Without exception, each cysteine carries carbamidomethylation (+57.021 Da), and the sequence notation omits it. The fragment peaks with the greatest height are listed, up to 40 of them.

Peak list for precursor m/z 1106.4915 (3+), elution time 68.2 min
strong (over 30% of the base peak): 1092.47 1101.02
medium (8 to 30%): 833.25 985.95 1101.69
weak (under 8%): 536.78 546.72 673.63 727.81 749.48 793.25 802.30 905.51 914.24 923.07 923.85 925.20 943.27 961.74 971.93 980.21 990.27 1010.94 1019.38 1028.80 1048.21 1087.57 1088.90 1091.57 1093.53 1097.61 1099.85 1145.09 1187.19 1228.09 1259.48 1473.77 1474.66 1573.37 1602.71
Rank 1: [+43.0058]-GFDEGGSEPRWPDELPPSGGDRFGGGGSAGGNR
Match confidence: very weak, 35%
Matched peaks:
546.72  y12++
923.07  y20++
985.95  y30+++
1092.47  y12
1093.53  y12 isotope
1473.77  b13
1474.66  b13 isotope

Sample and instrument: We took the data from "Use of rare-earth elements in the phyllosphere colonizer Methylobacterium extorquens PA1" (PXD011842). Sample organism: Methylorubrum extorquens PA1. Conditions of this sample: strain: PA1; material: bacterial cells. Protein digestion was performed with trypsin. MS instrument: Orbitrap Fusion | fragmentation: HCD. The fragment scans are low resolution (about ±0.5 m/z).